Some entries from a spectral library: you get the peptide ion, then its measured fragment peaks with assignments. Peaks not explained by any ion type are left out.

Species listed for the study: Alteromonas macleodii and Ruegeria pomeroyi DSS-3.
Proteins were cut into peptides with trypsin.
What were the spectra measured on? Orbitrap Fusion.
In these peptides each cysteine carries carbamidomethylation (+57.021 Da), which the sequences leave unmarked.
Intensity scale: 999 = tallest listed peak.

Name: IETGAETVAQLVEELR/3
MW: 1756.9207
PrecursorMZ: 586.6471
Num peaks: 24
158.092 125 y1-NH3
159.077 67 TG internal
175.118 394 y1
185.164 125 LV-CO internal
201.123 134 TV internal
213.159 72 LV internal
215.139 374 a2
229.118 145 VE internal
243.133 352 b2
271.175 63 y2-NH3
288.202 324 y2
358.160 154 VEE internal
359.158 178 ETGA internal
417.245 231 y3
434.746 131 y7-H2O++
546.286 678 y4
601.286 129 b6
645.354 999 y5
684.317 241 b7-H2O
758.442 572 y6
783.385 132 b8-H2O
869.473 154 y7-NH3
886.497 326 y7
957.529 341 y8
Certainty: very high, 99%

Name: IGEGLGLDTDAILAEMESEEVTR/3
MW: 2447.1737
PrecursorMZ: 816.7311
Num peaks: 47
157.133 109 AI-CO internal
171.112 77 b2
173.092 87 AE-CO internal
175.119 294 y1
185.128 287 AI internal
199.071 81 DT-H2O internal
199.180 63 IL-CO internal
201.087 271 AE internal
201.123 81 VT internal
217.082 123 DT internal
227.175 65 IL internal
233.096 106 EM-CO internal
243.080 66 EM-H2O internal
244.092 83 GEG internal
259.139 77 y2-NH3
261.091 166 EM internal
276.167 343 y2
300.155 114 b3
314.171 131 LAE internal
339.165 62 b4-H2O
357.178 112 b4
375.234 224 y3
403.148 113 DTDA internal
442.265 90 a5
470.260 78 b5
504.276 302 y4
509.273 69 b6-H2O
615.304 79 y5-H2O
633.320 339 y5
640.366 62 b7
720.352 999 y6
755.393 77 b8
831.376 168 y7-H2O
849.394 884 y7
856.443 75 b9
962.425 73 y8-H2O
971.467 174 b10
980.436 675 y8
1024.490 184 b11-H2O
1042.504 626 b11
1091.463 154 y9-H2O
1109.476 600 y9
1137.581 205 b12-H2O
1155.589 669 b12
1162.494 67 y10-H2O
1180.513 594 y10
1293.603 259 y11
Certainty: very high, 99%

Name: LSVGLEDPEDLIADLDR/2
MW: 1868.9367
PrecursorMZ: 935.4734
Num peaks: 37
157.097 21 VG internal
159.112 36 SV-CO internal
169.097 29 SV-H2O internal
171.112 119 GL internal
173.128 28 a2
175.119 244 y1
183.113 34 b2-H2O
187.108 33 SV internal
199.107 35 PE-CO internal
201.123 132 b2
215.138 32 LE-CO internal
226.117 28 SVG-H2O internal
227.102 36 PE internal
229.118 34 DL internal
243.133 49 LE internal
244.129 54 SVG internal
270.180 31 VGL internal
282.179 37 b3-H2O
290.145 35 y2
300.155 113 GLE internal
329.217 54 a4
339.202 61 b4-H2O
342.129 51 EDP internal
357.212 143 b4
403.229 195 y3
415.183 36 GLED internal
470.291 33 b5
518.258 45 y4
589.294 173 y5
702.378 120 y6
815.463 177 y7
930.485 123 y8
1156.583 999 y10
1271.603 329 y11
1383.644 48 y12-NH3
1400.667 271 y12
1570.749 169 y14
Certainty: very high, 99%

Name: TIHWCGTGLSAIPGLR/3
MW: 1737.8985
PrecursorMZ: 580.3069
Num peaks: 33
155.082 47 PG internal
159.076 47 GT internal
159.091 45 immonium W
171.113 57 GL internal
175.119 145 y1
183.113 43 LS-H2O internal
183.149 77 IP-CO internal
187.144 68 a2
197.128 26 b2-H2O
201.123 55 LS internal
211.144 47 IP internal
215.139 34 b2
221.642 149 y4++
268.165 49 IPG internal
324.145 40 HW internal
345.224 79 y3
352.198 107 b3
425.250 160 y4-NH3
442.277 999 y4
448.198 32 b8-H2O++
538.276 41 b4
548.257 28 b10-H2O++
555.361 145 y5
626.399 135 y6
698.307 39 b5
713.429 296 y7
856.378 30 b7
883.531 29 y9
895.380 51 b8-H2O
913.396 121 b8
1026.475 36 b9
1095.502 51 b10-H2O
1166.538 37 b11-H2O
Certainty: very high, 99%

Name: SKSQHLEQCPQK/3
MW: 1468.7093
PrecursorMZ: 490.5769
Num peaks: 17
198.125 254 b2-H2O
216.135 297 b2
226.120 285 PQ internal
258.146 174 y2-NH3
335.147 164 SQH-H2O internal
353.160 549 SQH internal
355.201 208 y3-NH3
372.225 999 y3
466.242 208 SQHL internal
520.256 976 y8++
532.259 566 y4
568.287 632 b5
619.284 226 y10-NH3++
627.803 804 y10++
789.356 594 y6
902.438 275 y7
1039.511 274 y8
Certainty: very high, 99%

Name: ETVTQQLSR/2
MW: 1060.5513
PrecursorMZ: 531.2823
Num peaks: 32
158.093 36 y1-NH3
173.128 126 TV-CO internal
175.119 195 y1
183.113 46 TV-H2O internal
201.123 124 TV internal
203.103 148 a2
212.103 42 TQ-H2O internal
213.087 361 b2-H2O
230.113 152 TQ internal
231.097 146 b2
242.150 27 QL internal
245.124 43 y2-NH3
257.124 29 QQ internal
262.151 288 y2
307.174 51 y5-H2O++
312.155 138 b3-H2O
358.174 44 TQQ internal
366.703 45 y6++
375.235 255 y3
413.203 133 b4-H2O
485.284 51 y4-H2O
486.268 83 y4-NH3
503.294 493 y4
613.342 54 y5-H2O
614.327 168 y5-NH3
631.352 470 y5
714.389 46 y6-H2O
715.375 72 y6-NH3
732.399 999 y6
814.446 24 y7-NH3
831.469 390 y7
932.513 27 y8
Certainty: very high, 99%